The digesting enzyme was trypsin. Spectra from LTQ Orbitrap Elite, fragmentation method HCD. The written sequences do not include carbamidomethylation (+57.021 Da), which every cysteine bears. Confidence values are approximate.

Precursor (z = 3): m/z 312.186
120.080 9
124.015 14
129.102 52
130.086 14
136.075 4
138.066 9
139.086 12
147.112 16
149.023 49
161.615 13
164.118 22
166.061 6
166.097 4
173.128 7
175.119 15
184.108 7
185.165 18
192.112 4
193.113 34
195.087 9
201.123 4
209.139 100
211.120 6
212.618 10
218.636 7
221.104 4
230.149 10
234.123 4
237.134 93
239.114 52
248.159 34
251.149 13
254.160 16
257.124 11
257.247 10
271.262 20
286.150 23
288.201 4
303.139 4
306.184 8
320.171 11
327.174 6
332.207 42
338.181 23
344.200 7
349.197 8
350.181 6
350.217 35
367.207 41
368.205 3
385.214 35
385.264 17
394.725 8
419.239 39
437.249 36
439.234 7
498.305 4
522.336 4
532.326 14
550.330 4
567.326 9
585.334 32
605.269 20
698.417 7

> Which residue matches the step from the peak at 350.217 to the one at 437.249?
Gap of 87.032 observed, consistent with residue mass 87.032 for serine (S).

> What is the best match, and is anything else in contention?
{"HVISIHTK": "99%"}

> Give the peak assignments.
ion	m/z
y1-H2O	129.102
y1-NH3	130.086
y1	147.112
int IS-CO	173.128
y3-H2O++	184.108
y3++	193.113
int IS	201.123
a2	209.139
int HT-CO	211.120
int HT-H2O	221.104
y2-H2O	230.149
b2	237.134
int HT	239.114
y2	248.159
int IH	251.149
prec-H2O+++	306.184
int SIH-H2O	320.171
b3-H2O	332.207
int SIH	338.181
b6++	344.200
b3	350.217
y3-H2O	367.207
y3	385.214
b7++	394.725
b4-H2O	419.239
b4	437.249
y4	498.305
a5	522.336
b5-H2O	532.326
b5	550.330
y5-H2O	567.326
y5	585.334
y6	698.417

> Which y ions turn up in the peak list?
y1, y2, y3, y4, y5 and y6.

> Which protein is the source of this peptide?
Zinc finger Y-chromosomal protein (ZFY, P08048), residues 761 to 768; it is shared, with other genes numbering 2.

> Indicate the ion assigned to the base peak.
The peak at m/z 209.139 belongs to a2, i.e. the first 2 residues (HV), charge 1+, minus CO.